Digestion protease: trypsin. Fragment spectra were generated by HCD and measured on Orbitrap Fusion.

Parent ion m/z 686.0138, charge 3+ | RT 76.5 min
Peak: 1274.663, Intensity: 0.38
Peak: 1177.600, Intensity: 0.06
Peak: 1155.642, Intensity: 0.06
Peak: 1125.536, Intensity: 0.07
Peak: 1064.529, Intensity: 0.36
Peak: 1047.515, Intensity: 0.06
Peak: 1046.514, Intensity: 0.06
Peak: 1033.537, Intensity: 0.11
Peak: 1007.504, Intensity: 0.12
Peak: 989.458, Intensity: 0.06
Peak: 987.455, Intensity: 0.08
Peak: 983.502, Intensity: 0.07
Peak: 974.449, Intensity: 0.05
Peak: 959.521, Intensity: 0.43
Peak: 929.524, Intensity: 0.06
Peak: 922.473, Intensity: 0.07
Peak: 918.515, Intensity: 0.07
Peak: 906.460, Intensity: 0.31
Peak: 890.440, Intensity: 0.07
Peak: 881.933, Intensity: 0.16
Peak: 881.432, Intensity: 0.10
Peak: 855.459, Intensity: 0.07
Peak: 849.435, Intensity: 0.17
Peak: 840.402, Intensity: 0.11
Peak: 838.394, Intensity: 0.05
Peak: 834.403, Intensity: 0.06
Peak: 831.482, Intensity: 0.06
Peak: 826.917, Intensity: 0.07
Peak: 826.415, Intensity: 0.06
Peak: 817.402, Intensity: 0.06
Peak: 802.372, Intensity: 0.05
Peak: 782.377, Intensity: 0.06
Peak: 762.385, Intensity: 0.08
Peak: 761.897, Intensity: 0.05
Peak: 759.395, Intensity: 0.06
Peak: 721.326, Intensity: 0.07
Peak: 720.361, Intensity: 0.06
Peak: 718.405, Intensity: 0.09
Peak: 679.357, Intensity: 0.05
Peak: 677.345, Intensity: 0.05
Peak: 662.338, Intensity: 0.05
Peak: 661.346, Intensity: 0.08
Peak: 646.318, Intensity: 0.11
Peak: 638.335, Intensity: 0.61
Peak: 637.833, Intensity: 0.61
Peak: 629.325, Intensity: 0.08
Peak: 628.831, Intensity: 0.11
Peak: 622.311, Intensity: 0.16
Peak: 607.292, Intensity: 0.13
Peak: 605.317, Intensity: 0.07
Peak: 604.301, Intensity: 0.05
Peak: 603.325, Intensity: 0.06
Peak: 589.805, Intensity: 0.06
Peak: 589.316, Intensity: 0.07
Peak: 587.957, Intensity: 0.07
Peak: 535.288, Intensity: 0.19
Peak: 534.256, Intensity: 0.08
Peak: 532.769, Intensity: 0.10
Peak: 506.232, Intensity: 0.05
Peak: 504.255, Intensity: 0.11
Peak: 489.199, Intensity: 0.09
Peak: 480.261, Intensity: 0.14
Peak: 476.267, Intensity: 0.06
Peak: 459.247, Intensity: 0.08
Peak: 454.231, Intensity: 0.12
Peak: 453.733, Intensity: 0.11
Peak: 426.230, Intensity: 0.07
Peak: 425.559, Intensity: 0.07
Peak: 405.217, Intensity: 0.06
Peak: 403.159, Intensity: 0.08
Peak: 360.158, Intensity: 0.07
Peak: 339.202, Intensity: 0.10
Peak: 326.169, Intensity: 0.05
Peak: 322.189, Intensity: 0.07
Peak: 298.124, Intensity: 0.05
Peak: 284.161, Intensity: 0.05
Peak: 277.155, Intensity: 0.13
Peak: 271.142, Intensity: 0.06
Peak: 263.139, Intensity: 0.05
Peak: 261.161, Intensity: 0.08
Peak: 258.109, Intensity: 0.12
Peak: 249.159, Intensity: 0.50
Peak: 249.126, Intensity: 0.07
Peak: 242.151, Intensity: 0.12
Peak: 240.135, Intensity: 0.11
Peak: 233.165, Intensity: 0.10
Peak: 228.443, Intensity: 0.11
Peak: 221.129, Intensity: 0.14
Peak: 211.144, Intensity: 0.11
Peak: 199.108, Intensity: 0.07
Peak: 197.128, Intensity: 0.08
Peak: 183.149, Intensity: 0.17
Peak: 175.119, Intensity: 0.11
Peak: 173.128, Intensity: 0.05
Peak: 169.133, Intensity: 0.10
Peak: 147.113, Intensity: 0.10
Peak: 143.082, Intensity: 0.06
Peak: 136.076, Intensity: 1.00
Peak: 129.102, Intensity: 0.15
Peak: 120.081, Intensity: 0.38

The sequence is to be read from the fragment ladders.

With a charge of 3+, the precursor at m/z 686.0138 amounts to 2055.020 Da as a neutral molecule.

y series | from C-terminus | start H2O + H+ (19.018):
y1 175.119: +156.101 = R
y2 322.189: +147.070 = F
y3 459.247: +137.058 = H
y4 622.311: +163.064 = Y
y(n) 849.435: +227.124 = possibly A + R, or L/I + N, or Q + V
y(n) 906.460: +57.025 = G
y(n) 1007.504: +101.044 = T
y(n) 1064.529: +57.025 = G
y(n) 1177.600: +113.071 = L/I
y(n) 1274.663: +97.063 = P
What is left from the last y ion to MH+: 781.36 = a gap, left open

The b ladder begins at 1.007 (a proton) and is read from the N-terminus:
b2 277.155: +276.148 = possibly L/I + Y
b3 405.217: +128.062 = Q
b4 534.256: +129.039 = E
b6 782.377: +248.121 = possibly F + T

These singly charged ions give only part of the sequence: [276.148]QE[248.121]PLGTG[227.124]YHFR. L = Leu or Ile.

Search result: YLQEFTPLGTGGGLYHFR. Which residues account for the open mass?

The gap of 276.148 is YL, calculated 276.147.
The gap of 248.121 is FT, calculated 248.116.
The gap of 227.124 is GGL, calculated 227.127.
Whole peptide: calculated 2055.021 Da, measured 2055.020.

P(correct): 0.99
Peak annotations:
- 120.08: imm. F
- 136.08: imm. Y
- 175.12: y(1)
- 183.15: internal PL-CO
- 199.11: internal TP
- 211.14: internal PL
- 242.15: internal LQ
- 249.16: a(2)
- 258.11: internal QE
- 277.16: b(2)
- 322.19: y(2)
- 405.22: b(3)
- 453.73: y(8)^2+
- 459.25: y(3)
- 504.26: y(9)^2+
- 532.77: y(10)^2+
- 534.26: b(4)
- 589.32: y(11)^2+
- 604.30: y(4)-H2O
- 622.31: y(4)
- 628.83: y(12)-H2O^2+
- 629.33: y(12)-NH3^2+
- 637.83: y(12)^2+
- 638.34: y(12)^2+ M+1
- 679.36: y(13)-H2O^2+
- 761.90: y(14)^2+
- 782.38: b(6)
- 817.40: y(15)-H2O^2+
- 826.42: y(15)^2+
- 826.92: y(15)^2+ M+1
- 849.44: y(7)
- 881.43: y(16)-H2O^2+
- 881.93: y(16)-NH3^2+
- 890.44: y(16)^2+
- 906.46: y(8)
- 1007.50: y(9)
- 1046.51: y(10)-H2O
- 1047.52: y(10)-NH3
- 1064.53: y(10)
- 1177.60: y(11)
- 1274.66: y(12)